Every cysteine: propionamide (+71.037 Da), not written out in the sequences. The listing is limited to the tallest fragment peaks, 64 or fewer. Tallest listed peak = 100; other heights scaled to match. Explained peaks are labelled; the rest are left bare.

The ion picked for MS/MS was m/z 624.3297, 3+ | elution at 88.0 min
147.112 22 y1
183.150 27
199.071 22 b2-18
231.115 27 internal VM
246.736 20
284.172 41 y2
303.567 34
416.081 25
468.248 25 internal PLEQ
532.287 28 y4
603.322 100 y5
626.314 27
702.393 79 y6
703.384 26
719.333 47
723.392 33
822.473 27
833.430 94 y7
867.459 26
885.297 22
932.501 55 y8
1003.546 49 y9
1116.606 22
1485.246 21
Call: [+42.0106]-SSPLEQALAVMVATFHK
Confidence: firm
Runners-up: none in contention
Modified residues: acetylation on the N-terminus; Formula: C84H135N21O25S; Precursor error: +0.7 ppm; From protein: Protein S100-A2 (S100A2, P10462); Protein positions: 2-18; Observed mass: 1869.967 Da; Order not shown by the fragments: S1-L8, T14-F15

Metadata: In terms of species, the sample is from Bos taurus. Recorded for this sample: strain: German Holstein; material: kidney cortex and medulla; medium: total mixed ration, 15% crude protein. Proteins were proteolysed with trypsin. Note that the instrument was Q Exactive HF.